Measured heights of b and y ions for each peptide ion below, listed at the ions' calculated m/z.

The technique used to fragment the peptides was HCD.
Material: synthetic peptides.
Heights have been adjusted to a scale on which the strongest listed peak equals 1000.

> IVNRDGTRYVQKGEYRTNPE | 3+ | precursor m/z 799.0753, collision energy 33
<pre>
245.1132 → 1000 "y2";
456.7541 → 200 "b8^2";
598.3307 → 600 "b5";
756.3999 → 600 "b7";
779.3682 → 600 "y6";
808.9288 → 600 "b14^2";
899.4476 → 1000 "y15^2";
956.9610 → 400 "y16^2";
965.4323 → 600 "y8";
1093.5272 → 400 "y9"
</pre>

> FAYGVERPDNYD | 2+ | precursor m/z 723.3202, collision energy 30
<pre>
219.1128 → 680 "b2";
297.1081 → 200 "y2";
439.1976 → 140 "b4";
614.2675 → 80 "y10^2";
623.2308 → 140 "y5";
779.3318 → 210 "y6";
823.4097 → 130 "b7";
908.3745 → 520 "y7";
1007.4429 → 150 "y8";
1035.4894 → 90 "b9";
1064.4644 → 1000 "y9";
1149.5323 → 180 "b10";
1227.5277 → 610 "y10";
1298.5648 → 120 "y11"
</pre>

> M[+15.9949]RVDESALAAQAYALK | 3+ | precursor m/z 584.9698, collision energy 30
<pre>
147.1128 → 140 "y1";
260.1969 → 70 "y2";
331.2340 → 100 "y3";
367.6605 → 50 "b6^2";
382.7187 → 50 "y7^2";
403.1791 → 90 "b7^2";
459.7211 → 110 "b8^2";
474.7793 → 20 "y9^2";
494.2973 → 140 "y4";
495.2397 → 110 "b9^2";
518.2391 → 50 "b4";
530.7582 → 20 "b10^2";
565.3344 → 220 "y5";
594.7875 → 10 "b11^2";
630.3061 → 60 "b12^2";
647.2817 → 70 "b5";
693.3930 → 260 "y6";
734.3138 → 160 "b6";
764.4301 → 600 "y7";
805.3509 → 1000 "b7";
835.4672 → 510 "y8";
918.4349 → 240 "b8";
948.5513 → 100 "y9";
989.4720 → 70 "b9";
1060.5092 → 20 "b10"
</pre>

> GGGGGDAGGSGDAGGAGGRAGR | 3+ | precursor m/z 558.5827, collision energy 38
<pre>
115.0502 → 60 "b2";
172.0717 → 80 "b3";
175.1190 → 30 "y1";
229.0931 → 60 "b4";
232.1404 → 20 "y2";
286.1146 → 30 "b5";
303.1775 → 30 "y3";
351.1937 → 20 "y8^2";
379.7044 → 50 "y9^2";
401.1415 → 30 "b6";
415.2230 → 650 "y10^2";
472.1786 → 20 "b7";
472.7365 → 40 "y11^2";
501.2472 → 140 "y12^2";
544.7632 → 160 "y13^2";
573.2739 → 310 "y14^2";
601.7847 → 1000 "y15^2";
637.3032 → 550 "y16^2";
694.8167 → 130 "y17^2";
701.3801 → 10 "y8";
723.3275 → 100 "y18^2";
751.8382 → 50 "y19^2";
758.4016 → 30 "y9";
780.3489 → 30 "y20^2";
829.4387 → 20 "y10"
</pre>

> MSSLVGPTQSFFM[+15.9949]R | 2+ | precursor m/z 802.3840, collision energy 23
<pre>
175.1190 → 30 "y1";
219.0798 → 30 "b2";
306.1118 → 50 "b3";
322.1544 → 10 "y2";
419.1959 → 190 "b4";
469.2228 → 40 "y3";
515.2448 → 30 "y8^2";
518.2643 → 240 "b5";
543.7555 → 70 "y9^2";
575.2858 → 60 "b6";
593.2897 → 110 "y10^2";
616.2912 → 30 "y4";
649.8317 → 40 "y11^2";
693.3477 → 40 "y12^2";
703.3232 → 80 "y5";
736.8638 → 20 "y13^2";
831.3818 → 40 "y6";
901.4448 → 20 "b9";
988.4768 → 10 "b10";
1029.4822 → 320 "y8";
1086.5037 → 1000 "y9";
1135.5452 → 10 "b11";
1185.5721 → 190 "y10";
1385.6882 → 10 "y12"
</pre>

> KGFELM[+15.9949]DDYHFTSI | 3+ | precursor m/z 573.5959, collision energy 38
<pre>
110.0706 → 1000 "imm. H";
132.1019 → 530 "y1";
186.1237 → 40 "b2";
219.1339 → 230 "y2";
333.1921 → 60 "b3";
361.6807 → 10 "b6^2";
462.2347 → 180 "b4";
575.3188 → 300 "b5";
626.7688 → 150 "b10^2";
700.3030 → 10 "b11^2";
722.3542 → 20 "b6";
837.3811 → 30 "b7";
952.4081 → 120 "b8";
1115.4714 → 240 "b9";
1252.5303 → 20 "b10"
</pre>

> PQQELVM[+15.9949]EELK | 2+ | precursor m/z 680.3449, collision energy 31
<pre>
147.1128 → 230 "y1";
226.1186 → 1000 "b2";
260.1969 → 250 "y2";
354.1772 → 310 "b3";
389.2395 → 60 "y3";
483.2198 → 210 "b4";
518.2820 → 110 "y4";
596.3038 → 150 "b5";
631.8185 → 60 "y10^2";
665.3174 → 310 "y5";
695.3723 → 150 "b6";
764.3859 → 240 "y6";
842.4077 → 40 "b7";
877.4699 → 210 "y7";
971.4503 → 50 "b8";
1006.5125 → 250 "y8";
1100.4928 → 70 "b9";
1134.5710 → 460 "y9";
1213.5769 → 20 "b10";
1262.6296 → 80 "y10"
</pre>

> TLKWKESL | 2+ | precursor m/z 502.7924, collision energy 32
<pre>
132.1019 → 230 "y1";
215.1390 → 230 "b2";
219.1339 → 280 "y2";
393.7291 → 120 "b6^2";
395.7265 → 540 "y6^2";
437.2451 → 100 "b7^2";
452.2686 → 160 "y7^2";
476.2715 → 380 "y4";
529.3133 → 100 "b4";
657.4083 → 80 "b5";
662.3508 → 540 "y5";
786.4509 → 100 "b6";
790.4457 → 1000 "y6";
903.5298 → 70 "y7"
</pre>

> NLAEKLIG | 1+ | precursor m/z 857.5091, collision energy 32
<pre>
228.1343 → 580 "b2";
299.1714 → 380 "b3";
428.2140 → 420 "b4";
430.3024 → 180 "y4";
556.3090 → 190 "b5";
559.3450 → 60 "y5";
630.3821 → 30 "y6";
669.3930 → 1000 "b6";
782.4771 → 340 "b7"
</pre>

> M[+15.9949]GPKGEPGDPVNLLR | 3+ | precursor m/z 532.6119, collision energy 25
<pre>
175.1190 → 52 "y1";
288.2030 → 52 "y2";
356.2292 → 1000 "y6^2";
357.1680 → 52 "b7^2";
385.6787 → 52 "b8^2";
401.2871 → 52 "y3";
413.7427 → 86 "y7^2";
443.1922 → 448 "b9^2";
490.7798 → 138 "y9^2";
491.7186 → 138 "b10^2";
515.3300 → 466 "y4";
614.3984 → 138 "y5";
616.2759 → 276 "b6";
647.8593 → 535 "y12^2";
711.4512 → 535 "y6";
770.3502 → 103 "b8";
826.4781 → 17 "y7";
885.3771 → 569 "b9"
</pre>

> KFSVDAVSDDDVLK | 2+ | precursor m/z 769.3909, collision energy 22
<pre>
147.1128 → 420 "y1";
260.1969 → 340 "y2";
276.1707 → 370 "b2";
359.2653 → 260 "y3";
363.2027 → 100 "b3";
462.2711 → 270 "b4";
474.2922 → 300 "y4";
577.2980 → 560 "b5";
589.3192 → 360 "y5";
639.7961 → 460 "b12^2";
648.3351 → 160 "b6";
704.3461 → 120 "y6";
705.3434 → 280 "y13^2";
747.4036 → 680 "b7";
791.3781 → 720 "y7";
834.4356 → 110 "b8";
890.4465 → 500 "y8";
949.4625 → 330 "b9";
961.4836 → 700 "y9";
1064.4895 → 280 "b10";
1076.5106 → 530 "y10";
1175.5790 → 120 "y11";
1179.5165 → 310 "b11";
1262.6111 → 1000 "y12";
1278.5848 → 680 "b12";
1391.6689 → 360 "b13";
1409.6794 → 590 "y13"
</pre>